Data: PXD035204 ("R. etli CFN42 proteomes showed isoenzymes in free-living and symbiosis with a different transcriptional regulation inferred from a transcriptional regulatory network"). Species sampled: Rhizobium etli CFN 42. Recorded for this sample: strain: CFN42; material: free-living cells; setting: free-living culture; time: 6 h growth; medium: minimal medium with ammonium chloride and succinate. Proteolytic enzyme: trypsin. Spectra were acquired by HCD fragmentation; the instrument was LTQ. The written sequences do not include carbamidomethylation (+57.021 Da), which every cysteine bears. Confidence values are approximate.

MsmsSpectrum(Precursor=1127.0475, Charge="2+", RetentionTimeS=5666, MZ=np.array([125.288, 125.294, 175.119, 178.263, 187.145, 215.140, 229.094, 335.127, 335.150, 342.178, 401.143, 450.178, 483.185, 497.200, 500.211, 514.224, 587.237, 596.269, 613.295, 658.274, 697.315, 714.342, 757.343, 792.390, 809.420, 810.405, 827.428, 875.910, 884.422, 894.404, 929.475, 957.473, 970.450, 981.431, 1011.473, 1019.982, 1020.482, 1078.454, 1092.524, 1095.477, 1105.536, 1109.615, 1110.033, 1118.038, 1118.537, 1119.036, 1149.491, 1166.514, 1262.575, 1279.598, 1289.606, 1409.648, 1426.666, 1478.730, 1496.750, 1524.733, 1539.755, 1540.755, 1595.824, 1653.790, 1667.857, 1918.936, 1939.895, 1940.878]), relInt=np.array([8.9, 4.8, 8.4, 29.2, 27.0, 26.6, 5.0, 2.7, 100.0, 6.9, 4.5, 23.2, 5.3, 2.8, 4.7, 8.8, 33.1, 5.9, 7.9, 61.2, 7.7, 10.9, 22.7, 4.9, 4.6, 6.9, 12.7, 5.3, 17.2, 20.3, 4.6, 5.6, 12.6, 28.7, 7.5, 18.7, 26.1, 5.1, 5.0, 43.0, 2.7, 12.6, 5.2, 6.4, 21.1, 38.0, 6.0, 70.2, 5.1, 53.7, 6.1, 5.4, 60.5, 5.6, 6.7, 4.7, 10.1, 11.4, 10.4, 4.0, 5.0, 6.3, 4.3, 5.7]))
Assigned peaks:
* 175.119 = y1 +R
* 335.150 = y2 +C
* 450.178 = y3 +D
* 587.237 = y4 +H
* 658.274 = y5 +A
* 757.343 = y6 +V
* 894.404 = y7 +H
* 981.431 = y8 +S
* 1095.477 = y9 +N
* 1166.514 = y10 +A
* 1279.598 = y11 +L
* 1426.666 = y12 +F
* 1539.755 = y13 +L
* 1653.790 = y14 +N
* 884.422 = y15++ +N
* 1939.895 = y17 +GD
* 970.450 = y17++
* 1019.982 = y18++ +V
* 215.140 = b2 +TI
* 714.342 = b7
* 827.428 = b8 +L
* 1496.750 = b14
* 1595.824 = b15 +V
* 1918.936 = b18 +AHD
* 1078.454 = y9-NH3
* 1149.491 = y10-NH3
* 1262.575 = y11-NH3
* 1409.648 = y12-NH3
* 875.910 = y15-NH3++
* 1011.473 = y18-NH3++
* 697.315 = b7-NH3
* 809.420 = b8-H2O
* 810.405 = b8-NH3
* 957.473 = b9-NH3
* 1478.730 = b14-H2O
* 187.145 = a2
* 1118.038 = prec-H2O++
* 1118.537 = prec-NH3++
* 229.094 = internal NN
* 342.178 = internal NNL
* 401.143 = internal GDNN
* 1020.482 = y18++ isotope
* 1119.036 = prec-NH3++ isotope
* 1540.755 = y13 isotope
Likeliest peptide: TIVGDNNLFLANSHVAHDCR
Posterior probability: 0.99
PTMs: only the fixed ones
Molecular formula: C95H149N31O31S
Calculated mass: 2252.0756 Da
Error: +2.1 ppm
Share of listed intensity explained: 86%
Cleavages seen: 17 of 19
Neutral mass: 2252.080 Da